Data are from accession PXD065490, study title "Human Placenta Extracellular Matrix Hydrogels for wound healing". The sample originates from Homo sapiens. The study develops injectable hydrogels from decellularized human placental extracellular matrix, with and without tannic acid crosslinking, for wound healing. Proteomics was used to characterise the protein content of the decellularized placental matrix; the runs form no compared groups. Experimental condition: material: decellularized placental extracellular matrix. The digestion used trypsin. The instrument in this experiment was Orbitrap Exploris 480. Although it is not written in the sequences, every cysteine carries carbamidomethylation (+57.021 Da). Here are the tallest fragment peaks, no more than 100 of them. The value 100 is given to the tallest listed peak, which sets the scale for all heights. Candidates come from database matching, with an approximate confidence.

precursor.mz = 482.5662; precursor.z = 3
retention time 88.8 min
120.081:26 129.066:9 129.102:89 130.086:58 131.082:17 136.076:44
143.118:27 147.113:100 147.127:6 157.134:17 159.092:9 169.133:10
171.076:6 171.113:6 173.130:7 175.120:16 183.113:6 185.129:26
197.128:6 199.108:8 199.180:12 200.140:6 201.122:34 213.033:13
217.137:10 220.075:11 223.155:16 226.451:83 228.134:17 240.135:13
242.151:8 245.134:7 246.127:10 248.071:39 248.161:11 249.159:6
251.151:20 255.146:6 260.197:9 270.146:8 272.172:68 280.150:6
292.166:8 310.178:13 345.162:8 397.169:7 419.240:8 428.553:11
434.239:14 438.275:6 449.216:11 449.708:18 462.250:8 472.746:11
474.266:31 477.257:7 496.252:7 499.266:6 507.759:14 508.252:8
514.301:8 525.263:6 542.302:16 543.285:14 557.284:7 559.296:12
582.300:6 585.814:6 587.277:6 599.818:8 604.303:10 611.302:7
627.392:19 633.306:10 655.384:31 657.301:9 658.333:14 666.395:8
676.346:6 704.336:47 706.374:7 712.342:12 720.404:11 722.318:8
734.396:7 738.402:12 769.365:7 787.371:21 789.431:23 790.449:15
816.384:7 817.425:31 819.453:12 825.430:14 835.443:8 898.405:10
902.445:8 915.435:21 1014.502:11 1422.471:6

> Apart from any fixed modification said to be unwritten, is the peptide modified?
No.

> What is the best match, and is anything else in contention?
SCLAVQESHWTK
Match confidence: 99%
Runners-up: n/a

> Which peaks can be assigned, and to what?
147.11 -> y1, 248.16 -> y2, 434.24 -> y3, 658.33 -> y5, 787.37 -> y6, 915.44 -> y7, 1014.50 -> y8, 507.76 -> y8++, 599.82 -> y10++, 248.07 -> b2, 129.10 -> y1-H2O, 130.09 -> y1-NH3, 769.37 -> y6-H2O, 898.41 -> y7-NH3, 449.22 -> y7-H2O++, 449.71 -> y7-NH3++, 220.08 -> a2, 345.16 -> int CLA, 159.09 -> imm W

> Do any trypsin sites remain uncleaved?
Missed sites: 0.

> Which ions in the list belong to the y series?
y1, y2, y3, y5, y6, y7, y8 and y10.

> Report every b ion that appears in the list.
b2.